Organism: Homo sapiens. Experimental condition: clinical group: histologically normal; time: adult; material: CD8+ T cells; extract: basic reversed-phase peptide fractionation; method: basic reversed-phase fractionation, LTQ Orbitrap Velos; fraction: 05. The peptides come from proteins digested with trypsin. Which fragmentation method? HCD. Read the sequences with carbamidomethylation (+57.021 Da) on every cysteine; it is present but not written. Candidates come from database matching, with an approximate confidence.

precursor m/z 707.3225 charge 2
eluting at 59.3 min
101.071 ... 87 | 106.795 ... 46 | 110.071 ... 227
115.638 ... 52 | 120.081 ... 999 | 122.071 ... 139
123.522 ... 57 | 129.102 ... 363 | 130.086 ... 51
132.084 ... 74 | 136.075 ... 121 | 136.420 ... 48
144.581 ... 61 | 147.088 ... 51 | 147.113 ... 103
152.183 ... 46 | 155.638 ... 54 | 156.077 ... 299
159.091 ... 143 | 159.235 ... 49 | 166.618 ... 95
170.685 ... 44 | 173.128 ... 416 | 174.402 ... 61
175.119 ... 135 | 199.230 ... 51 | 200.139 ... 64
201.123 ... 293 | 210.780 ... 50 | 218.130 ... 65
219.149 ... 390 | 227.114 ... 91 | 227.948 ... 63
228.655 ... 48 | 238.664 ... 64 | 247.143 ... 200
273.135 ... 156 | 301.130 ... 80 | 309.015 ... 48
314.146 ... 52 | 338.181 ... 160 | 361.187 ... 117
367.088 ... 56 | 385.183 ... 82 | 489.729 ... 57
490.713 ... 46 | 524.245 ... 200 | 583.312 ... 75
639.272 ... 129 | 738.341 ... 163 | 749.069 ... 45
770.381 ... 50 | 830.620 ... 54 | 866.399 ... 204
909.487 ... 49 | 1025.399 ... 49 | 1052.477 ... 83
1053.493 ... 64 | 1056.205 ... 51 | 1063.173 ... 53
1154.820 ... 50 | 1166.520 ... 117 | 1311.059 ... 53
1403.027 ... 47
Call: FVNWQVDGEYR with an M+1 precursor, probability 0.80 or FVN(+0.98)WQVDGEYR, probability 0.10
The extra dalton could be deamidation or an isotope peak.
Organism: Homo sapiens
Measured neutral mass: 1412.630 Da (M+1 peak)
Peak labels (first sequence):
101.071 ... 87 imm(Q) | 106.795 ... 46 n/a | 110.071 ... 227 n/a
115.638 ... 52 n/a | 120.081 ... 999 imm(F) | 122.071 ... 139 n/a
123.522 ... 57 n/a | 129.102 ... 363 n/a | 130.086 ... 51 n/a
132.084 ... 74 n/a | 136.075 ... 121 imm(Y) | 136.420 ... 48 n/a
144.581 ... 61 n/a | 147.088 ... 51 n/a | 147.113 ... 103 n/a
152.183 ... 46 n/a | 155.638 ... 54 n/a | 156.077 ... 299 n/a
159.091 ... 143 imm(W) | 159.235 ... 49 n/a | 166.618 ... 95 n/a
170.685 ... 44 n/a | 173.128 ... 416 n/a | 174.402 ... 61 n/a
175.119 ... 135 y1 | 199.230 ... 51 n/a | 200.139 ... 64 n/a
201.123 ... 293 n/a | 210.780 ... 50 n/a | 218.130 ... 65 n/a
219.149 ... 390 a2 | 227.114 ... 91 n/a | 227.948 ... 63 n/a
228.655 ... 48 n/a | 238.664 ... 64 n/a | 247.143 ... 200 b2
273.135 ... 156 internal NW-CO | 301.130 ... 80 internal NW | 309.015 ... 48 n/a
314.146 ... 52 n/a | 338.181 ... 160 y2 | 361.187 ... 117 b3
367.088 ... 56 n/a | 385.183 ... 82 n/a | 489.729 ... 57 n/a
490.713 ... 46 n/a | 524.245 ... 200 y4 | 583.312 ... 75 n/a
639.272 ... 129 y5 | 738.341 ... 163 y6 | 749.069 ... 45 n/a
770.381 ... 50 n/a | 830.620 ... 54 n/a | 866.399 ... 204 y7
909.487 ... 49 n/a | 1025.399 ... 49 n/a | 1052.477 ... 83 y8
1053.493 ... 64 n/a | 1056.205 ... 51 n/a | 1063.173 ... 53 n/a
1154.820 ... 50 n/a | 1166.520 ... 117 y9 | 1311.059 ... 53 n/a
1403.027 ... 47 n/a